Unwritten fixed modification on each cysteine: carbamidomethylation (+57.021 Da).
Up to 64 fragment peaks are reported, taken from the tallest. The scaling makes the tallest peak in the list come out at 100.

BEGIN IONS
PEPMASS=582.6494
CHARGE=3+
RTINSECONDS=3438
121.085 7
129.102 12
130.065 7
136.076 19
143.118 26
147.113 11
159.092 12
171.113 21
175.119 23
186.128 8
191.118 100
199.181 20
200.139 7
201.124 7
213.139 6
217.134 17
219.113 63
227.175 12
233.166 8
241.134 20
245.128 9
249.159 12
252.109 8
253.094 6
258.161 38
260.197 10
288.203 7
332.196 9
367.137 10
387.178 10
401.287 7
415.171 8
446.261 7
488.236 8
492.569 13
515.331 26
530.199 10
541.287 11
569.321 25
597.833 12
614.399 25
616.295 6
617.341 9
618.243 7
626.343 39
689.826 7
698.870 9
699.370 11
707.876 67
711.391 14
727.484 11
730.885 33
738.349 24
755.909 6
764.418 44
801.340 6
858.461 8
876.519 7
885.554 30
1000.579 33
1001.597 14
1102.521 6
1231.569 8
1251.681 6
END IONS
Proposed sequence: AFLYGGHDGTIVNLLR - 99%
Formula: C80H124N22O22
Precursor error: +0.2 ppm
Matched intensity: 60%
Cleavages seen: 13 of 15
Protein match: Acid phosphatase (PSYICH_LOCUS10481, A0A9P0D4T7)
Protein's organism: Psylliodes chrysocephalus
Precursor neutral mass: 1744.926 Da
Matched peaks: 136.08 imm(Y), 175.12 y1, 191.12 a2, 199.18 internal LL-CO, 219.11 b2, 227.18 internal LL, 252.11 internal GGH, 253.09 internal HD, 288.20 y2, 332.20 b3, 367.14 internal GGHD, 401.29 y3, 415.17 internal YGGH, 515.33 y4, 569.32 y10 2+, 597.83 y11 2+, 614.40 y5, 617.34 y12-H2O 2+, 626.34 y12 2+, 698.87 y13-H2O 2+, 699.37 y13-H2O 2+ M+1, 707.88 y13 2+, 727.48 y6, 755.91 y14-NH3 2+, 764.42 y14 2+, 885.55 y8, 1000.58 y9, 1251.68 y12

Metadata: Sampled organism(s): Psylliodes chrysocephalus. Experimental condition: material: whole body, adult females (pool of 4). Protease for the digest: trypsin. Note that the data were acquired on Q Exactive with HCD fragmentation.